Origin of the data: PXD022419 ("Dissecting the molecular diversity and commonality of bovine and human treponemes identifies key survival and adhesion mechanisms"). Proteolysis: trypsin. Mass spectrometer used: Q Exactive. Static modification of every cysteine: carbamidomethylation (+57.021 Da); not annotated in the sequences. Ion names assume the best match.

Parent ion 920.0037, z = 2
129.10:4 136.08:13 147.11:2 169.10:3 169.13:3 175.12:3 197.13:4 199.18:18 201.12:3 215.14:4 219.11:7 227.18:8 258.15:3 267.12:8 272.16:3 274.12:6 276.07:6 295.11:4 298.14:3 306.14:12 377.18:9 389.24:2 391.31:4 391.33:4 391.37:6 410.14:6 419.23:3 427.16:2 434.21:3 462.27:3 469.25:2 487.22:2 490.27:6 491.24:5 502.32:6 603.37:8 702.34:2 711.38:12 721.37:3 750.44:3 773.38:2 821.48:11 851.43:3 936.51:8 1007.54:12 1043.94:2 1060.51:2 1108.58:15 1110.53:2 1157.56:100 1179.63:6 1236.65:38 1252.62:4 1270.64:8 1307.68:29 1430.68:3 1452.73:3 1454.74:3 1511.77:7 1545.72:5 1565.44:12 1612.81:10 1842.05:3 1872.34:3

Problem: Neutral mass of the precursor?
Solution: Neutral mass: 1837.993 Da; formula: (m/z − 1.00728) × 2.

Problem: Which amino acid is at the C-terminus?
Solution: K, lysine.

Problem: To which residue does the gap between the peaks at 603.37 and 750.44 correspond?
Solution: A difference of 147.07 is observed; it matches phenylalanine (F), residue mass 147.07.

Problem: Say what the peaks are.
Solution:
- y1, 147.11
- y3, 389.24
- y4, 502.32
- y5, 603.37
- y6, 750.44
- y7, 821.48
- y8, 936.51
- y9, 1007.54
- y10, 1108.58
- y11, 1179.63
- y13, 1307.68
- y14, 1454.74
- y15, 1511.77
- y16, 1612.81
- b2, 227.18
- y1-H2O, 129.10
- y2-H2O, 258.15
- a2, 199.18
- ITG internal, 272.16
- TGF internal, 306.14
- TGFA internal, 377.18
- ITGF internal, 419.23

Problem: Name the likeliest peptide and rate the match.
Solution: IITGFAGATADAFTLLEK (confidence 0.95)
Further peaks fit a co-eluting peptide: YMDCLPAYDLEFFR (2+), giving y1 175.12, b2 295.11, b3 410.14, y3 469.25, y5 711.38, y8 1060.51, y9 1157.56, y10 1270.64, y11 1430.68